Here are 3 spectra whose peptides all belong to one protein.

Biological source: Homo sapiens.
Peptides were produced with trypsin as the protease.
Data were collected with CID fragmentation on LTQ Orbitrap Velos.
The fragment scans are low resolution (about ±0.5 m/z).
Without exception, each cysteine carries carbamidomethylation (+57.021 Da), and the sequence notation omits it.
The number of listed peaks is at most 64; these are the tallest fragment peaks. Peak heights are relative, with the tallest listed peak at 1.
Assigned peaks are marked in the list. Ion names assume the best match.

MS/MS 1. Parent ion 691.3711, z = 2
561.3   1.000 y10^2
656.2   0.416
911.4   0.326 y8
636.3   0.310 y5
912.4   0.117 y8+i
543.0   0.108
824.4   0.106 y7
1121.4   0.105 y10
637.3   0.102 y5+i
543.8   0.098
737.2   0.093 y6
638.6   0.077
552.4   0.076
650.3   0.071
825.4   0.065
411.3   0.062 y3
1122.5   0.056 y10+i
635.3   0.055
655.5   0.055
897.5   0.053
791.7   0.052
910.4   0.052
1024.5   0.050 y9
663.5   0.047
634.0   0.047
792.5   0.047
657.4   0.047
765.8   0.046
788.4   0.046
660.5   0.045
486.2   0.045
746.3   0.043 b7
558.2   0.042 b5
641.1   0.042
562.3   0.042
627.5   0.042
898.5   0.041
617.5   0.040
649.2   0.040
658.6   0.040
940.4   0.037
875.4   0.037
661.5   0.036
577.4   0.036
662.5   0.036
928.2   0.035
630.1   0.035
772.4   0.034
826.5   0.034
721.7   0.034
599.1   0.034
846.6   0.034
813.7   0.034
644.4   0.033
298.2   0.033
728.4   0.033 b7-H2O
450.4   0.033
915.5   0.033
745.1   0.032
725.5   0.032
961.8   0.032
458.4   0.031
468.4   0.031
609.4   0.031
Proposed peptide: FLPISSTPQPER[Label:13C(6)15N(4)] [99%]

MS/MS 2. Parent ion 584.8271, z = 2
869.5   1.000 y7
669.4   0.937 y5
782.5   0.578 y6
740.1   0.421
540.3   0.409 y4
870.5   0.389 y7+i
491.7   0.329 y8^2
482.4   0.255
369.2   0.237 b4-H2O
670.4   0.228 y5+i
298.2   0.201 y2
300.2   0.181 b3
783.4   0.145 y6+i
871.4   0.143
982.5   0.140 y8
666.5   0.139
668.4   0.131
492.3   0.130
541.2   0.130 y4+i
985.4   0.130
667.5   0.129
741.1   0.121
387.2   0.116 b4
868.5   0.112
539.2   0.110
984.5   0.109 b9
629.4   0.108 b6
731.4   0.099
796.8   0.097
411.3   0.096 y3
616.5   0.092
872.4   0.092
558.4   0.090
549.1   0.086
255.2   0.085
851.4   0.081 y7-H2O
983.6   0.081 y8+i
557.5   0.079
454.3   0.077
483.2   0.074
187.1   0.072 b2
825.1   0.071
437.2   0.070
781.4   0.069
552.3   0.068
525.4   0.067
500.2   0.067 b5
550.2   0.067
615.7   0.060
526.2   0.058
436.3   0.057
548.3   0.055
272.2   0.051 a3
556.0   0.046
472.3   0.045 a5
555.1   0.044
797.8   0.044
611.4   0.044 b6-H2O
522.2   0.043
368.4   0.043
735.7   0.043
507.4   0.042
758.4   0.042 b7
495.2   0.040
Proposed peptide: DALSLEEILR[Label:13C(6)15N(4)] [99%]

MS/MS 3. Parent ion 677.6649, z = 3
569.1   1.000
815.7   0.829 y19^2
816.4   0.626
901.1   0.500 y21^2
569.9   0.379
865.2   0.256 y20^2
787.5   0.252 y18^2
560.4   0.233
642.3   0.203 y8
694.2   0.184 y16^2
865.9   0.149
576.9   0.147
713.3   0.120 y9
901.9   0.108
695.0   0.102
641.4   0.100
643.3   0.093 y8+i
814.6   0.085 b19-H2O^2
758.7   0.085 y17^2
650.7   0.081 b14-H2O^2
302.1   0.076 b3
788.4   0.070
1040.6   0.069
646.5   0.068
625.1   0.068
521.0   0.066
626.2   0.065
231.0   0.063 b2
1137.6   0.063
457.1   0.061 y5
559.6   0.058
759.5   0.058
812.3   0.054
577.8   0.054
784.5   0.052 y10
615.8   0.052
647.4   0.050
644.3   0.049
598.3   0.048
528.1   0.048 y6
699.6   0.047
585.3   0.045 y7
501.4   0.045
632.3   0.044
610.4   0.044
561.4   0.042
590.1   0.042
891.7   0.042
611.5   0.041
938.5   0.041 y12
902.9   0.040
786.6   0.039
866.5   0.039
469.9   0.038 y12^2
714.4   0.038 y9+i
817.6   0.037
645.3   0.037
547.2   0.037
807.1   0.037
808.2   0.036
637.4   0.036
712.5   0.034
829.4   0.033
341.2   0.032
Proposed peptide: TEAVGGEGPR[Label:13C(6)15N(4)]EPGAAGGAAGGSR[Label:13C(6)15N(4)] [99%]

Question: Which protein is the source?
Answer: Protein spire homolog 1 (SPIRE1, Q08AE8).

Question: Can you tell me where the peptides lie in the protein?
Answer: TEAVGGEGPREPGAAGGAAGGSR (15-37), DALSLEEILR (38-47), FLPISSTPQPER (503-514).

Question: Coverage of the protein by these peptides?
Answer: 6% of the protein: 45 of 756 residues.